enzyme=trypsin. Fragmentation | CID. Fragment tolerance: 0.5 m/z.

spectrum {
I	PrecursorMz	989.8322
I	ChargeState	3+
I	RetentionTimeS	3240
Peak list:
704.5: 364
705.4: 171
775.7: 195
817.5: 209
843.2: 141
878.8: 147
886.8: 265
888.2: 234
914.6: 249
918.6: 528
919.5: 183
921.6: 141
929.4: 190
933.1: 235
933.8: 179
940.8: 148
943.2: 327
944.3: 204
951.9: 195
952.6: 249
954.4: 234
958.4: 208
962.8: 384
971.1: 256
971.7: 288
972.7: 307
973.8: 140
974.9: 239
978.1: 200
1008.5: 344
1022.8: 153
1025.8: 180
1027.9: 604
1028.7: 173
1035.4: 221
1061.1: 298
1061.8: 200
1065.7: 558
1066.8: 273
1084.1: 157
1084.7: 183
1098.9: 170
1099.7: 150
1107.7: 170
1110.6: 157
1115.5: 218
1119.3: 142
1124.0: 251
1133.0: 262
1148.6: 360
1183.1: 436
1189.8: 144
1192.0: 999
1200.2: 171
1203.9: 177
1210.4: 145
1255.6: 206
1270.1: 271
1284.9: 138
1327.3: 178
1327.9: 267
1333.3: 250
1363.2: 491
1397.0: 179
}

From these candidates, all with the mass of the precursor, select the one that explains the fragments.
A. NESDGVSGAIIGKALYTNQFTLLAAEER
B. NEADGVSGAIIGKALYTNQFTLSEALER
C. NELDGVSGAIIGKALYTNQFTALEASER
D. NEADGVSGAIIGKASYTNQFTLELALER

B: NEADGVSGAIIGKALYTNQFTLSEALER. Count of matched b and y ions: 5 for A, 22 for B, 9 for C and 17 for D.

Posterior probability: 0.99
Assignments: 1192.0 -> y(22)++ | 1027.9 -> y(18)++ | 1065.7 -> y(9) | 918.6 -> y(8) | 1363.2 -> y(26)++ | 704.5 -> y(6) | 1148.6 -> y(21)++ | 1066.8 -> y(9) 13C | 1270.1 -> y(24)++ | 1133.0 -> b(22)++ | 971.1 -> y(17)++ | 914.6 -> b(10) | 888.2 -> b(18)++ | 817.5 -> y(7) | 919.5 -> y(8) 13C | 1025.8 -> b(20)++ | 1327.3 -> y(25)++ | 705.4 -> y(6) 13C | 878.8 -> y(15)++ | 843.2 -> y(14)++